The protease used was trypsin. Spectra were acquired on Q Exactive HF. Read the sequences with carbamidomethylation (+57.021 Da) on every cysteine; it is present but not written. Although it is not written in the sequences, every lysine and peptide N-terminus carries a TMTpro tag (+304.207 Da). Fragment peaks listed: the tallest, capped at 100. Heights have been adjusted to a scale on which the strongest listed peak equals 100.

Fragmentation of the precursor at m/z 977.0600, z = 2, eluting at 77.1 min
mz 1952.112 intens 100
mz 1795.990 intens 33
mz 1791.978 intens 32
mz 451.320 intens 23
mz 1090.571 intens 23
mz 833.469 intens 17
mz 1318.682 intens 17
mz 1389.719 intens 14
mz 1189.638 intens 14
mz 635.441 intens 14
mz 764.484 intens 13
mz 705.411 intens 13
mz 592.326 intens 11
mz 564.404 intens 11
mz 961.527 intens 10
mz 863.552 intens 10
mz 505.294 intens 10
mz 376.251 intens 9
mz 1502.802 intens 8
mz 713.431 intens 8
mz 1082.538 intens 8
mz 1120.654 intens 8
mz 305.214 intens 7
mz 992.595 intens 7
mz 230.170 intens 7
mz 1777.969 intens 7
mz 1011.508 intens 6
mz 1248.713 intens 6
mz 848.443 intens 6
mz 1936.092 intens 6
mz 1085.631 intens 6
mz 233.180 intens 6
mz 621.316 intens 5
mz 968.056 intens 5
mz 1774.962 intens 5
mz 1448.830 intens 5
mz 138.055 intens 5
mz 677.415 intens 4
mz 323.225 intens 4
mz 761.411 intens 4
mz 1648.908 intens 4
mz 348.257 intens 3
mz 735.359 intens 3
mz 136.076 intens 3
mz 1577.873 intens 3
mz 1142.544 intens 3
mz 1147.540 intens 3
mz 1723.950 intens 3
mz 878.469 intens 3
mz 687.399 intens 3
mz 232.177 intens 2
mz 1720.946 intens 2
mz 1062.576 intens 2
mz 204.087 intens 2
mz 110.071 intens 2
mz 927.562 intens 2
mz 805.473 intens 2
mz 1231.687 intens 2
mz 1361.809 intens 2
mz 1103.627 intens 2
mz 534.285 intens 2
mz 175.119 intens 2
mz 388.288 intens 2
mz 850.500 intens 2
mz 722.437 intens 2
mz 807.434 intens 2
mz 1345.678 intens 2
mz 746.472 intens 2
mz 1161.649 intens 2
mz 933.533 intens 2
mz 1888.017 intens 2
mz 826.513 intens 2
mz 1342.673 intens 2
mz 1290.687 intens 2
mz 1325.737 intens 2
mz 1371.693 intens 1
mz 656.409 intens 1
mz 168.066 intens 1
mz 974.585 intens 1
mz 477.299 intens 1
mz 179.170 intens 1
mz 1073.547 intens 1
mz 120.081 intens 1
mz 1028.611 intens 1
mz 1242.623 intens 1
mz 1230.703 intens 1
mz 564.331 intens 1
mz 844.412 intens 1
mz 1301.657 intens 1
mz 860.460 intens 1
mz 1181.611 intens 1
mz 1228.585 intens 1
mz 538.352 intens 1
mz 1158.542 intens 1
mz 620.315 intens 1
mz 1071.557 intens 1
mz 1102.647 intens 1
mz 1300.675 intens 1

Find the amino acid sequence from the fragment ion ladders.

At charge 2+, a precursor m/z of 977.0600 gives a neutral mass of 1952.105 Da.

Starting from water plus a proton (19.018), the y series reads from the C-terminus:
y1 451.320: +432.302 = K(+304.21)
y2 564.404: +113.084 = L/I
y3 635.441: +71.037 = A
y4 764.484: +129.043 = E
y5 863.552: +99.068 = V
y6 992.595: +129.043 = E
y7 1120.654: +128.059 = Q
y8 1248.713: +128.059 = Q
y10 1448.830: +200.117 = perhaps L/I + S, or T + V (order unknown)
y11 1577.873: +129.043 = E
MH+ - last y ion: 375.24 = A with the terminal +304.21

b series, reading in from the N-terminus, initial value a proton (1.007):
b1 376.251: +375.244 = A with the terminal +304.21
b2 505.294: +129.043 = E
b3 592.326: +87.032 = S
b4 705.411: +113.085 = L/I
b5 833.469: +128.058 = Q
b6 961.527: +128.058 = Q
b7 1090.571: +129.044 = E
b8 1189.638: +99.067 = V
b9 1318.682: +129.044 = E
b10 1389.719: +71.037 = A
b11 1502.802: +113.083 = L/I
Step from the last b ion to MH+ less water: 432.30 = K(+304.21)

The match is AESLQQEVEALK (calculated mass 1952.108 Da). Telling L from I takes more than these masses.

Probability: 0.99
Explained peaks:
- 305.214: whole tag
- 348.257: a_1
- 376.251: b_1
- 451.320: y_1
- 477.299: a_2
- 505.294: b_2
- 564.331: a_3
- 564.404: y_2
- 592.326: b_3
- 635.441: y_3
- 677.415: a_4
- 687.399: b_4-H2O
- 705.411: b_4
- 746.472: y_4-H2O
- 764.484: y_4
- 805.473: a_5
- 833.469: b_5
- 863.552: y_5
- 933.533: a_6
- 961.527: b_6
- 968.056: precursor-H2O++
- 974.585: y_6-H2O
- 992.595: y_6
- 1062.576: a_7
- 1073.547: b_7-NH3
- 1090.571: b_7
- 1102.647: y_7-H2O
- 1103.627: y_7-NH3
- 1120.654: y_7
- 1161.649: a_8
- 1189.638: b_8
- 1230.703: y_8-H2O
- 1231.687: y_8-NH3
- 1248.713: y_8
- 1290.687: a_9
- 1300.675: b_9-H2O
- 1301.657: b_9-NH3
- 1318.682: b_9
- 1389.719: b_10
- 1448.830: y_10
- 1502.802: b_11
- 1577.873: y_11